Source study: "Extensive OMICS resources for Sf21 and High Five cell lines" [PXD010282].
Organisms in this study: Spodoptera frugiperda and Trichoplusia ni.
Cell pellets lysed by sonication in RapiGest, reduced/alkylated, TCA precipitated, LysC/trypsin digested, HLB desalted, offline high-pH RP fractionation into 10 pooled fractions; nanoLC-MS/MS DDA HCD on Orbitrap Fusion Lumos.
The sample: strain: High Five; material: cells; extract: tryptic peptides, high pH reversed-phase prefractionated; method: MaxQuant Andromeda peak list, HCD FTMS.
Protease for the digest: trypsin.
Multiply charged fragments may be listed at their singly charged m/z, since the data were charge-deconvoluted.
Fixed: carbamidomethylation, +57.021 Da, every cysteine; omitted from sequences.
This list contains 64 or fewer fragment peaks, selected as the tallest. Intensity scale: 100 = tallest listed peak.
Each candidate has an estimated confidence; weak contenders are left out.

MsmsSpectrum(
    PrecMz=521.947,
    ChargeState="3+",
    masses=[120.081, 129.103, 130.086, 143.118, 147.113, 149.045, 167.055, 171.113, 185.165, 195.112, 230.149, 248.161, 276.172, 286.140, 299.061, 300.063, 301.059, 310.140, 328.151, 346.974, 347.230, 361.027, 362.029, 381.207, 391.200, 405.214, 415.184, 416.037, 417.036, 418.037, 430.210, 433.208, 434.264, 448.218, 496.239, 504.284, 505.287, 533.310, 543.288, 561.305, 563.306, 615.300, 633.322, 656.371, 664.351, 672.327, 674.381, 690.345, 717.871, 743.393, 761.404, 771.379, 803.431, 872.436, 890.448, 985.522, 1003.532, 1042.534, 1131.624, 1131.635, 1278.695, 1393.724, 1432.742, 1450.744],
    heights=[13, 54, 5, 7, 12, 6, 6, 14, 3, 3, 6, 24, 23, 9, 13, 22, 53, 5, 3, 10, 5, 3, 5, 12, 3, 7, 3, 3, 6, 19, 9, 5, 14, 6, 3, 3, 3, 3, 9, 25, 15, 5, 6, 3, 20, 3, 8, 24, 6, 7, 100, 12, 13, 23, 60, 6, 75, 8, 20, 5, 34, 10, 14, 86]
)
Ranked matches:
  LGDFKIEPTESVTK (confidence 0.99)
Modifications: none | Monoisotopic mass: 1562.8192 Da | Intensity explained: 76% | Backbone bonds with an ion: 13 of 13 | Order not fixed by the main ion series: none
What each peak is:
120.08	immonium F
129.10	y1-18
130.09	y1-17
143.12	a2
147.11	y1
171.11	b2
230.15	y2-18
248.16	y2
276.17	internal FK
286.14	b3
310.14	internal EPT-18
328.15	internal EPT
347.23	y3
381.21	y7^2
391.20	internal DFK
405.21	a4
415.18	internal PTES
433.21	b4
434.26	y4
448.22	internal GDFK
504.28	internal DFKI
533.31	a5
543.29	b5-18
561.31	b5
563.31	y5
615.30	internal PTESVT
656.37	b6-18
664.35	y6
743.39	y7-18
761.40	y7
803.43	b7
872.44	y8-18
890.45	y8
985.52	y9-18
1003.53	y9
1131.62	y10
1278.70	y11
1393.72	y12
1432.74	y13-18
1450.74	y13